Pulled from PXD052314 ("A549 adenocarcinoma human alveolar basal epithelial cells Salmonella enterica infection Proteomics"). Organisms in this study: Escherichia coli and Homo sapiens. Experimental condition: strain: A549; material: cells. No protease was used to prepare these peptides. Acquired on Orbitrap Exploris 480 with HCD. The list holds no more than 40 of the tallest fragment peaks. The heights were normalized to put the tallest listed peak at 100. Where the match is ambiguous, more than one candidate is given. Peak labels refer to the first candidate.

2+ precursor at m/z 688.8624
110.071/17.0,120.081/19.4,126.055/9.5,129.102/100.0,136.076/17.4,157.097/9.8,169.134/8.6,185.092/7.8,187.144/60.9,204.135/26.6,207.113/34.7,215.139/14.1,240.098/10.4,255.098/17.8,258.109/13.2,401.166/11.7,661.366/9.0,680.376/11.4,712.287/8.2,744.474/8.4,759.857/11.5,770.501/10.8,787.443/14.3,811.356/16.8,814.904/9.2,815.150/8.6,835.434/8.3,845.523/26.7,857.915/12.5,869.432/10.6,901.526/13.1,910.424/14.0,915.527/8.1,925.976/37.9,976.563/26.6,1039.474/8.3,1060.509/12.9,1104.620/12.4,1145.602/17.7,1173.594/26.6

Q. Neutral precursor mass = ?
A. 1375.710 Da, calculated as (m/z − 1.00728) × 2.

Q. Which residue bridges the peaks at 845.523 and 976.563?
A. That is a gap of 131.040, so it matches methionine (M) (residue mass 131.040).

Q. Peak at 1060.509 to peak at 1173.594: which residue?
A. Observed 113.085, residue mass 113.084, matched to leucine or isoleucine (L/I).

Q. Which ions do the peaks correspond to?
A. y2 204.135, b2-18 255.098, b3 401.166, y7 744.474, y8 845.523, y9 976.563, b9 1060.509, y10 1104.620, a10 1145.602, b10 1173.594

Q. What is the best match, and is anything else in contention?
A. (+42.01)-TEQMTLRGTLKG - 99%